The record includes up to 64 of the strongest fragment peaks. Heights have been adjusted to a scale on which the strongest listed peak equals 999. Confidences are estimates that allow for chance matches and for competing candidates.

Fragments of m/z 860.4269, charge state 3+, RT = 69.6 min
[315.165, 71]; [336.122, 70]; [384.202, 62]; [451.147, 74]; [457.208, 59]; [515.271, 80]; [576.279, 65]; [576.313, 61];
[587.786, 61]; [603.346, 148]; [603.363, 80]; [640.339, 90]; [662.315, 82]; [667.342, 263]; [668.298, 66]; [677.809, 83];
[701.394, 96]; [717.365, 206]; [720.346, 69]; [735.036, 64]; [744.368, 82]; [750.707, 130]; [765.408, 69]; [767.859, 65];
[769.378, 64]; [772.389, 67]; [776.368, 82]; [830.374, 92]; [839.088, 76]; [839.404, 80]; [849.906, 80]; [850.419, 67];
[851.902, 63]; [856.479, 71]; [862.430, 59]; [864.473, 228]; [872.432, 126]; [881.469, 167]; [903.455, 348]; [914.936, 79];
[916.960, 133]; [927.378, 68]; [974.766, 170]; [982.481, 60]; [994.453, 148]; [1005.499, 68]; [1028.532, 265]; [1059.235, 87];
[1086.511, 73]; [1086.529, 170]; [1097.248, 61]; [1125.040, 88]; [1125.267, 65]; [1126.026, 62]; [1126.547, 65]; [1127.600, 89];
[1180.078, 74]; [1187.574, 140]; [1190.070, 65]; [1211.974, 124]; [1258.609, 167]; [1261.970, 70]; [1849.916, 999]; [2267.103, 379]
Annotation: 603.346 (y6); 903.455 (y9); 576.279 (y11^2); 776.368 (y15^2); 849.906 (y16^2); 2267.103 (y21); 667.342 (b6); 881.469 (b8); 1028.532 (b9); 1127.600 (b10); 668.298 (y13-H2O^2); 744.368 (y15-CH4SO^2); 767.859 (y15-NH3^2); 1125.040 (y21-H2O^2); 315.165 (int(VNT)); 336.122 (int(SM[+15.9949]T)); 451.147 (int(DSM[+15.9949]T))
Rank 1: AIQPQETLFVVDSM[+15.9949]TGQDAVNTAK (very likely, 90%)
PTMs: oxidation on M14 | Elemental formula: C110H179N29O40S | Bond coverage: 8 of 23 | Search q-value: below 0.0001 | Protein match: Signal recognition particle protein (ffh, A0A1M5KVF0) | Residues: 210-233 | Species: Flavobacterium johnsoniae | Measured neutral mass: 2578.259 Da

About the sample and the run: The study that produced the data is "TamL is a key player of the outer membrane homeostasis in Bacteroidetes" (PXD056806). Origin (species): Flavobacterium johnsoniae. Experimental condition: medium: CYE medium. Proteolysis was carried out with trypsin. Which instrument? timsTOF Pro.